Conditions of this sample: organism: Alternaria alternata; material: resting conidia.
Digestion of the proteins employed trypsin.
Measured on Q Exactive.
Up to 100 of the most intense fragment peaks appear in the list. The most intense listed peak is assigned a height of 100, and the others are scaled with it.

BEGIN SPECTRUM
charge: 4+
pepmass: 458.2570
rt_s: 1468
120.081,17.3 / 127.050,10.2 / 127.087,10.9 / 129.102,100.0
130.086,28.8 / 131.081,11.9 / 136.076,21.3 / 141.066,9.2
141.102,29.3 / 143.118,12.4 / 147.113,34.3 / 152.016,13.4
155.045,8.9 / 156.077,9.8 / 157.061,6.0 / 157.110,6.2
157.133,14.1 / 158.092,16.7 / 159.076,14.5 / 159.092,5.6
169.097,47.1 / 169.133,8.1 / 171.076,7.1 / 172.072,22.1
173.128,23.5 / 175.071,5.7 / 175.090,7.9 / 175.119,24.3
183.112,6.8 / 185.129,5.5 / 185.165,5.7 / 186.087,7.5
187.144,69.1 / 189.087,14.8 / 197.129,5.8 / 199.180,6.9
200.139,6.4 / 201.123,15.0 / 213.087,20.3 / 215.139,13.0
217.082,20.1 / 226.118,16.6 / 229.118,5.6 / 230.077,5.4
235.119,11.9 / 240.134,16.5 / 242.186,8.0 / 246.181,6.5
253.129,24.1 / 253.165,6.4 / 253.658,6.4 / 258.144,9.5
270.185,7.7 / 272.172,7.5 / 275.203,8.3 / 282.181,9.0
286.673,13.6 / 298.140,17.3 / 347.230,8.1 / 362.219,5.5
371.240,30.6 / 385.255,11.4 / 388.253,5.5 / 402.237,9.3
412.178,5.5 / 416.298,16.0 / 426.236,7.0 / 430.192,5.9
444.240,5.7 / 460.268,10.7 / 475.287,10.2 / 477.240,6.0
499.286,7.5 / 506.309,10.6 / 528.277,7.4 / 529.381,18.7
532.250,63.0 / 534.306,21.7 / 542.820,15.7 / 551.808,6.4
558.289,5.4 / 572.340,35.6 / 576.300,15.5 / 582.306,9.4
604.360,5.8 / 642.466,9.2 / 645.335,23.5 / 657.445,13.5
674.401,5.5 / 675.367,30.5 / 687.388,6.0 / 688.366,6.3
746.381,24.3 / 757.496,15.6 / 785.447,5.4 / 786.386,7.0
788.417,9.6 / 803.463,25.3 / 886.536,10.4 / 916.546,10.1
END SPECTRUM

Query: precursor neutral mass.
1828.999 Da, which is the difference m/z − 1.00728 multiplied by 4.

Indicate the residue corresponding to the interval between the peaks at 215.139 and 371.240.
A gap of 156.101 fits arginine (R), residue mass 156.101.

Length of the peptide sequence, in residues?
16 residues.

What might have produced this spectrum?
TIRYPDPAIKVNDTVK
Reliability: 0.99

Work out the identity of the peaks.
| m/z | ion |
|---|---|
| 129.102 | y1-18 |
| 187.144 | a2 |
| 532.250 | internal RYPD |
| 147.113 | y1 |
| 371.240 | b3 |
| 675.367 | y6 |
| 130.086 | y1-17 |
| 803.463 | y7 |
| 746.381 | b6 |
| 534.306 | b4 |
| 136.076 | immonium Y |
| 542.820 | y10(2+) |
| 576.300 | y5 |
| 215.139 | b2 |
| 506.309 | a4 |
| 916.546 | y8 |
| 402.237 | y7(2+) |
| 282.181 | internal PAI |
| 347.230 | y3 |
| 246.181 | y2 |
| 430.192 | internal VNDT |
| 197.129 | b2-18 |
| 444.240 | y4-18 |
| 362.219 | y10(3+) |
| 785.447 | y7-18 |
| 558.289 | y5-18 |

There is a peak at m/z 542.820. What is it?
Ion: y10(2+). m/z: 542.820. Corresponds to the last 10 residues (PAIKVNDTVK), charge 2+.

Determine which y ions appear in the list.
y1, y2, y3, y5, y6, y7, y8 and y10.